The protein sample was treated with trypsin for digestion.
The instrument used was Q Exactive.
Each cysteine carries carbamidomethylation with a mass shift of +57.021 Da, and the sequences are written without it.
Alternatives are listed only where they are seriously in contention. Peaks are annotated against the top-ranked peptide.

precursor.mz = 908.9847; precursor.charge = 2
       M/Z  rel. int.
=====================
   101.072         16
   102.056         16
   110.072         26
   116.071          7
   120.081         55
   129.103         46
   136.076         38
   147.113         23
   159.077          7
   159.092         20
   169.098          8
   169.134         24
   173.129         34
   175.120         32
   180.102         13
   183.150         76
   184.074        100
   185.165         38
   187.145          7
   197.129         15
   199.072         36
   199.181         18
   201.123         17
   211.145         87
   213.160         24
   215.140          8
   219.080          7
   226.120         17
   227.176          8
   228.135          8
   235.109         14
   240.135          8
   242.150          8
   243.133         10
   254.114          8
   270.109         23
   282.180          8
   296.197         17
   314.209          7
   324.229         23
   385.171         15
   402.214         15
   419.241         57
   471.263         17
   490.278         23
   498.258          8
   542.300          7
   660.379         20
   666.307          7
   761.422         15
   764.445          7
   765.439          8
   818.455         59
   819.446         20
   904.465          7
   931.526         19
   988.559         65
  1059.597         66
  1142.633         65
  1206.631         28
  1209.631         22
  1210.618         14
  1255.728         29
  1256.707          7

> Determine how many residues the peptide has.
It has 18 residues.

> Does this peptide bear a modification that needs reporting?
Yes, namely oxidation on M7.

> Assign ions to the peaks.
120.081	immonium F
175.120	y1
199.072	b2-H2O
228.135	int(GLG)
242.150	int(AGL)
270.109	b3-H2O
282.180	int(APL)
324.229	int(PLI)
385.171	b4
402.214	y3-NH3
419.241	y3
471.263	int(PLIM[+15.9949])
490.278	y4
498.258	b5
542.300	int(PLIM[+15.9949]A)
660.379	y6
761.422	y7
765.439	y15++
818.455	y8
931.526	y9
988.559	y10
1059.597	y11
1142.633	y12-CH4SO
1206.631	y12

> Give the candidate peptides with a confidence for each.
DTAPLIM[+15.9949]AGLGTGLAPFR
Reliability: very high, 99%

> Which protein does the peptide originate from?
assimilatory sulfite reductase (NADPH) (cys-2, Q7RZE3), residues 876 to 893.